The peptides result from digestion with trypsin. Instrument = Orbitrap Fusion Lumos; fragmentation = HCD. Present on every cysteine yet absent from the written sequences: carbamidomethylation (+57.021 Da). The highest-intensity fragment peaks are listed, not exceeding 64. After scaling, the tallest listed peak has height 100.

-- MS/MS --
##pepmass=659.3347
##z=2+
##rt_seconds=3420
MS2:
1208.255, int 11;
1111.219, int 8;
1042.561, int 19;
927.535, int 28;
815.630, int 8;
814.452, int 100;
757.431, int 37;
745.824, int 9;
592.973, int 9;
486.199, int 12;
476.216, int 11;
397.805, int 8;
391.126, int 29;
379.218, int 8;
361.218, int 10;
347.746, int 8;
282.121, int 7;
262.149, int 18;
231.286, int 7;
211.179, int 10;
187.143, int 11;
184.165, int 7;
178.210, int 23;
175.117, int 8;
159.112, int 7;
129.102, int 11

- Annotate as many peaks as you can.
  - y1, 175.117
- y2, 262.149
- y3, 361.218
- y6^2, 379.218
- b4, 391.126
- b5-H2O, 486.199
- y6, 757.431
- y7, 814.452
- y8, 927.535
- y9, 1042.561

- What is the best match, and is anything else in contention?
  1. SGMDLGPWLVSR | 99%

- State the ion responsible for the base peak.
  Peak at m/z 814.452, assigned y7: the last 7 residues (GPWLVSR), charge 1+.